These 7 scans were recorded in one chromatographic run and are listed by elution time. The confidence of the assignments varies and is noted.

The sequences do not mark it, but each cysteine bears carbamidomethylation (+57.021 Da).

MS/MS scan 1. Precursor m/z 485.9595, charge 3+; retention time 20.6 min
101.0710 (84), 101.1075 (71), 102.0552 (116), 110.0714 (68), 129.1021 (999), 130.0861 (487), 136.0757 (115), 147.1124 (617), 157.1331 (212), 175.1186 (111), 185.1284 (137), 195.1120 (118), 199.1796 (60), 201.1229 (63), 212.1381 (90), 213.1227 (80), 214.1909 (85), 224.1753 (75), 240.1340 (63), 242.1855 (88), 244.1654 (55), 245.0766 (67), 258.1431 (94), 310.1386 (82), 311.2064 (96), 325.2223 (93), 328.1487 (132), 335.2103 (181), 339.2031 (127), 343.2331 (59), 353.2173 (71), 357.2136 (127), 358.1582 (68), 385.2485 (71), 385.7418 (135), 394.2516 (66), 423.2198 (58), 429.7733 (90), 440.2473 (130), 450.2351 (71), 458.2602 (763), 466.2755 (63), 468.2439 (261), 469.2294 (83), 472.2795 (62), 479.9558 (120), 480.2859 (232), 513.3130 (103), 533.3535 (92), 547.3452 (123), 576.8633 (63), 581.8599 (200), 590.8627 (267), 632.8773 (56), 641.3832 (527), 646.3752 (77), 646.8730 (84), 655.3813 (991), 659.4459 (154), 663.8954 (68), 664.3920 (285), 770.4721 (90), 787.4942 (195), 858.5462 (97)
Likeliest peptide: KRLDRPLTLSEK
Assignment confidence: 99%
Runners-up: nothing close
Identified fragments: 147.1124: y1 | 472.2795: y8^2 | 664.3920: y11^2 | 513.3130: b4 | 335.2103: b5^2 | 547.3452: b9^2 | 590.8627: b10^2 | 655.3813: b11^2 | 129.1021: y1-H2O | 130.0861: y1-NH3 | 258.1431: y2-H2O | 458.2602: y4-H2O | 581.8599: b10-H2O^2 | 646.3752: b11-H2O^2 | 646.8730: b11-NH3^2 | 101.1075: a1 | 479.9558: precursor-H2O^3 | 480.2859: precursor-NH3^3 | 201.1229: int LS | 102.0552: imm(E)

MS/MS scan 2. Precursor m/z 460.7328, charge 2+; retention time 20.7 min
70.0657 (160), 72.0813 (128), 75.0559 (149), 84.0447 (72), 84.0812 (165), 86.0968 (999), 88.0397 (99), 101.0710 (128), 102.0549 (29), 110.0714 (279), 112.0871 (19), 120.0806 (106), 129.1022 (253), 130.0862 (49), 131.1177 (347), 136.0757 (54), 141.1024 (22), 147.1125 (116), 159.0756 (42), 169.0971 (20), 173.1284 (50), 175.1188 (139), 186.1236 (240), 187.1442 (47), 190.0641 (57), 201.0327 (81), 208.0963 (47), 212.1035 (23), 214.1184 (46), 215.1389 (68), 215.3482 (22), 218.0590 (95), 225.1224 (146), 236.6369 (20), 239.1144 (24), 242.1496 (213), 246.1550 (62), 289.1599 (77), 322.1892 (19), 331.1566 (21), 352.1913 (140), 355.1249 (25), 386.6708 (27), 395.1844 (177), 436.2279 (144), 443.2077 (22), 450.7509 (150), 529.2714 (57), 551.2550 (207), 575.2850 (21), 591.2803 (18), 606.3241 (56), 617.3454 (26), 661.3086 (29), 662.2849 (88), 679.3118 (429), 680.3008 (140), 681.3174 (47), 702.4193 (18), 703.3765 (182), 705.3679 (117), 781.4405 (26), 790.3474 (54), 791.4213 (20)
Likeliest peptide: LQQDFNR
Assignment confidence: 99%
Runners-up: nothing close
Identified fragments: 175.1188: y1 | 289.1599: y2 | 436.2279: y3 | 551.2550: y4 | 679.3118: y5 | 242.1496: b2 | 661.3086: y5-H2O | 662.2849: y5-NH3 | 331.1566: y5-H2O^2 | 790.3474: y6-NH3 | 395.1844: y6-H2O^2 | 225.1224: b2-NH3 | 84.0447: imm(Q-NH3) | 86.0968: imm(L/I) | 88.0397: imm(D) | 101.0710: imm(Q) | 112.0871: imm(R-NH3) | 120.0806: imm(F)

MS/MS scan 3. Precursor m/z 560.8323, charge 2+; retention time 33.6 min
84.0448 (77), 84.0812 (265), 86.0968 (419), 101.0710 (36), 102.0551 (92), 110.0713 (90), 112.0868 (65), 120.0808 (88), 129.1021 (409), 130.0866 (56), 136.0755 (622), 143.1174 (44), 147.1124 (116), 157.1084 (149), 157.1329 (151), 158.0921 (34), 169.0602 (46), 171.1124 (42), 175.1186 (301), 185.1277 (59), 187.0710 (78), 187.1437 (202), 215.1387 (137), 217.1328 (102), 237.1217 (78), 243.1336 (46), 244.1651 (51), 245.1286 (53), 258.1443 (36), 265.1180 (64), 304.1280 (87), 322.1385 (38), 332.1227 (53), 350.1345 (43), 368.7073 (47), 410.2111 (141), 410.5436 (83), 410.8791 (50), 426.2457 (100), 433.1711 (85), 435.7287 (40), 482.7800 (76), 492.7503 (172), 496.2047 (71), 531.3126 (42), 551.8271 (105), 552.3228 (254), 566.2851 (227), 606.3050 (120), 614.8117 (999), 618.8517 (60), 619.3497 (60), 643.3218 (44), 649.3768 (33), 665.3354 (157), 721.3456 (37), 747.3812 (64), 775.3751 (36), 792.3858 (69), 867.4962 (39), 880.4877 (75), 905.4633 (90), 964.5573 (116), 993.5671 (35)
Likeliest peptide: RPPANLPSLR
Assignment confidence: 90%
Runners-up: nothing close
Identified fragments: 175.1186: y1 | 867.4962: y8 | 964.5573: y9 | 482.7800: y9^2 | 649.3768: b6 | 157.1084: y1-H2O | 158.0921: y1-NH3 | 551.8271: precursor-H2O^2 | 552.3228: precursor-NH3^2 | 86.0968: imm(L/I) | 112.0868: imm(R-NH3)

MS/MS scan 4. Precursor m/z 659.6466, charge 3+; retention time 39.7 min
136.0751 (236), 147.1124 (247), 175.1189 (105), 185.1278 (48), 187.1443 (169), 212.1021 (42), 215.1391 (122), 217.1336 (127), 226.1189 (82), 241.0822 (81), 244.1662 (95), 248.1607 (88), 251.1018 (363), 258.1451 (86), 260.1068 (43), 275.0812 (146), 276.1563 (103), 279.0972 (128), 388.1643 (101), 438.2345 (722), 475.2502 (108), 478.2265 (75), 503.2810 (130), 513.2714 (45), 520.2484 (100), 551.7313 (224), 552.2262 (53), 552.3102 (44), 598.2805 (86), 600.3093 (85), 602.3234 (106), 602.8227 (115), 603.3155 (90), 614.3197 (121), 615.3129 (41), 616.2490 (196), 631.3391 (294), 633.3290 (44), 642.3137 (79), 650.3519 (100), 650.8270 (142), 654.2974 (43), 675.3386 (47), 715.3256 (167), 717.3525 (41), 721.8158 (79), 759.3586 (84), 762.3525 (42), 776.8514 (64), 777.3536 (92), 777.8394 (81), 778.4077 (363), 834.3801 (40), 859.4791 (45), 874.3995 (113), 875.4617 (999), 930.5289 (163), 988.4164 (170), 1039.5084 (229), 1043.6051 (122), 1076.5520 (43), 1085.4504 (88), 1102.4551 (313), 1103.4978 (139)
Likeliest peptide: DKKEEEDGGNPFQNLEK
Assignment confidence: 99%
Runners-up: nothing close
Identified fragments: 147.1124: y1 | 276.1563: y2 | 503.2810: y4 | 631.3391: y5 | 778.4077: y6 | 875.4617: y7 | 438.2345: y7^2 | 759.3586: b6 | 988.4164: b9 | 1102.4551: b10 | 551.7313: b10^2 | 258.1451: y2-H2O | 614.3197: y5-NH3 | 226.1189: b2-H2O | 1085.4504: b10-NH3 | 212.1021: int NP | 600.3093: int PFQNL

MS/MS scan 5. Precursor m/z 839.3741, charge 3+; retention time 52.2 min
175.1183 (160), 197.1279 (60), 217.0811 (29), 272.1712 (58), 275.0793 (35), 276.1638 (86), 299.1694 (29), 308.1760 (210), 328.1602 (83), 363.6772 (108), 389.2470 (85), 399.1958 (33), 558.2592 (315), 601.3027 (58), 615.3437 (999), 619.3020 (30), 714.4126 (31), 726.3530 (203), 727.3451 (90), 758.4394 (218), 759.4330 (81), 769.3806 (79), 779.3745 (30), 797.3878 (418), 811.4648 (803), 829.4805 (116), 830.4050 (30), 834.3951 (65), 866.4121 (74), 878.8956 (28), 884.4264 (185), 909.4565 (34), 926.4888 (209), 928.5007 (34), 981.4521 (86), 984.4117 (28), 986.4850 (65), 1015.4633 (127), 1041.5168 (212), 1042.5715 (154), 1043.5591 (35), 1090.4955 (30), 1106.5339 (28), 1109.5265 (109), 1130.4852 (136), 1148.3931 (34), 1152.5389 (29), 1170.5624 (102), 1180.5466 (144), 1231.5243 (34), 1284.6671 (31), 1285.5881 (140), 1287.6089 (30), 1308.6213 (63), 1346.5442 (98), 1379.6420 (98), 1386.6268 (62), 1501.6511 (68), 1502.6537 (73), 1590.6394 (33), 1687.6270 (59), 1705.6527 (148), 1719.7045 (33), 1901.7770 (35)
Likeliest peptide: ERASNPAASMDTDEDDPVPEITR
Assignment confidence: 90%
Runners-up: nothing close
Identified fragments: 175.1183: y1 | 276.1638: y2 | 389.2470: y3 | 615.3437: y5 | 308.1760: y5^2 | 714.4126: y6 | 811.4648: y7 | 926.4888: y8 | 1041.5168: y9 | 1170.5624: y10 | 1285.5881: y11 | 1386.6268: y12 | 1501.6511: y13 | 1719.7045: y15 | 558.2592: b5 | 328.1602: b6^2 | 726.3530: b7 | 363.6772: b7^2 | 797.3878: b8 | 399.1958: b8^2 | 884.4264: b9 | 1015.4633: b10 | 1130.4852: b11 | 1231.5243: b12 | 1346.5442: b13 | 1590.6394: b15 | 1705.6527: b16 | 1901.7770: b18 | 299.1694: y5-H2O^2 | 909.4565: y8-NH3 | 1152.5389: y10-H2O | 779.3745: b8-H2O | 866.4121: b9-H2O | 1687.6270: b16-H2O | 197.1279: int PV | 217.0811: int DT | 1502.6537: y13+i

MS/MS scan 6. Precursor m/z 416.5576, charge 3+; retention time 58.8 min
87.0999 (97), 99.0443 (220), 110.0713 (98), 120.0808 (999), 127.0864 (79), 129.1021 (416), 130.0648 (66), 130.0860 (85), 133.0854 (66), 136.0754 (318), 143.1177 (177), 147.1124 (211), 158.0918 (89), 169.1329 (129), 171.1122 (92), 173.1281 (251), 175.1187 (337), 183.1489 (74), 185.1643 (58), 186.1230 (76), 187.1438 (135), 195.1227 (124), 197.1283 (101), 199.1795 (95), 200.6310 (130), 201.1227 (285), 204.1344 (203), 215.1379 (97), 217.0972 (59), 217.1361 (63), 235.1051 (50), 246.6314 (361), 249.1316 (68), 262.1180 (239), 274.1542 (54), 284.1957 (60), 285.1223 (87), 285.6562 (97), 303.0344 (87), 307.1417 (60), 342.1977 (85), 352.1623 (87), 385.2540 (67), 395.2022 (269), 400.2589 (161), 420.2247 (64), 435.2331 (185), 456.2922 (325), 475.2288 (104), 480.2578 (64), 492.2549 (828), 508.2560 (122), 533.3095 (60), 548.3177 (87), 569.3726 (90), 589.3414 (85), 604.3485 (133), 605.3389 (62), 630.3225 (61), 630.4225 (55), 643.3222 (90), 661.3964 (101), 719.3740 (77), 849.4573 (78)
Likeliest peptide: YKGFFLPGYR
Assignment confidence: 90%
Runners-up: nothing close
Identified fragments: 175.1187: y1 | 395.2022: y3 | 492.2549: y4 | 246.6314: y4^2 | 605.3389: y5 | 643.3222: b5 | 158.0918: y1-NH3 | 475.2288: y4-NH3 | 274.1542: b2-H2O | 352.1623: int GFF | 480.2578: int KGFF | 120.0808: imm(F) | 136.0754: imm(Y)

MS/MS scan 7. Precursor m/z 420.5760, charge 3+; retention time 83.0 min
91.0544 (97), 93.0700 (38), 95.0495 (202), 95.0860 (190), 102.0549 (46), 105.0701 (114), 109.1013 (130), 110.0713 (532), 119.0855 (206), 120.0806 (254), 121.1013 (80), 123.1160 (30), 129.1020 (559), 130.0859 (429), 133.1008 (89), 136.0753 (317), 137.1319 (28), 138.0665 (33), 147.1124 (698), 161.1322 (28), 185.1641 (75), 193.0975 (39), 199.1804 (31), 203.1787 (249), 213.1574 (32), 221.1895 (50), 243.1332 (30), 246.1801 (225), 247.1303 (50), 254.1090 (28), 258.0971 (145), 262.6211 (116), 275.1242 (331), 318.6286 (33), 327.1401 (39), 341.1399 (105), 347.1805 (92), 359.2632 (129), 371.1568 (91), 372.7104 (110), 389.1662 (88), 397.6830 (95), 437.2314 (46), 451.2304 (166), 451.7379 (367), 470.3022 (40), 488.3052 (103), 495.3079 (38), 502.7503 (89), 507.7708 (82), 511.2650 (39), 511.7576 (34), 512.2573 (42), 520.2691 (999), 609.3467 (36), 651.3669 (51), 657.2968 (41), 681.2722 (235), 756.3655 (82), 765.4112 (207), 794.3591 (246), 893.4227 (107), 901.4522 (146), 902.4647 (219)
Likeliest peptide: KCLEEQIIVK
Assignment confidence: 65%
Runners-up: other (35%)
Identified fragments: 147.1124: y1 | 246.1801: y2 | 359.2632: y3 | 901.4522: b7 | 451.2304: b7^2 | 507.7708: b8^2 | 129.1020: y1-H2O | 130.0859: y1-NH3 | 193.0975: b3-NH3^2 | 102.0549: imm(E)

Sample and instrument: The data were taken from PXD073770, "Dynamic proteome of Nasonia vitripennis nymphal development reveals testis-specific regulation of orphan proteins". Biological source: Nasonia vitripennis. The protease used was trypsin. Spectra were acquired on Q Exactive HF.